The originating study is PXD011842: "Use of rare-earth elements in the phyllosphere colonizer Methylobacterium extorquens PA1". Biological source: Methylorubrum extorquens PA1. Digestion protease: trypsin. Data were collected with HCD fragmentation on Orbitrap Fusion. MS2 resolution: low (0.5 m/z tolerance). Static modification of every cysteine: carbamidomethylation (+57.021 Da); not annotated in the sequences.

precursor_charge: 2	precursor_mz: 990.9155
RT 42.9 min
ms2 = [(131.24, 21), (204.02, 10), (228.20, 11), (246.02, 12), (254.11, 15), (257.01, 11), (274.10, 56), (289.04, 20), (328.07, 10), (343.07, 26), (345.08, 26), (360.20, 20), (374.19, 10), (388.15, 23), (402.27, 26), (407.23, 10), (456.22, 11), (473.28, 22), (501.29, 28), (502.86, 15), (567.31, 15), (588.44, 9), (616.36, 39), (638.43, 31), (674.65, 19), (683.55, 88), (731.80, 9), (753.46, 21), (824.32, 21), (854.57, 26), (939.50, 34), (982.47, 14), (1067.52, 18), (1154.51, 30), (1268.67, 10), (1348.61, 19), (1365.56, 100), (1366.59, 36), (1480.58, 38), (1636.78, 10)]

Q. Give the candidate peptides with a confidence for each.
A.
* LCAGVDPNSQDADACMTR - 0.99

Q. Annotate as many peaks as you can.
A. 246.02 a2; 274.10 b2; 345.08 b3; 374.19 a4; 402.27 b4; 407.23 y3; 473.28 a5; 501.29 b5; 567.31 y4; 588.44 a6; 616.36 b6; 638.43 y5; 683.55 y12^2+; 731.80 y13-18^2+; 753.46 y6; 824.32 y7; 854.57 y16^2+; 939.50 y8; 1067.52 y9; 1154.51 y10; 1268.67 y11; 1348.61 y12-17; 1365.56 y12; 1366.59 y12 M+1; 1480.58 y13; 1636.78 y15

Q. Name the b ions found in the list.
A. b2, b3, b4, b5 and b6.

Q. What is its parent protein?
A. 3',5'-cyclic-nucleotide phosphodiesterase (KEC54_04695, A0A1P8QJZ2), residues 55 to 72.

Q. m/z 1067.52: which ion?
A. Peak m/z 1067.52 -> y9: the last 9 residues (QDADACMTR), charge 1+.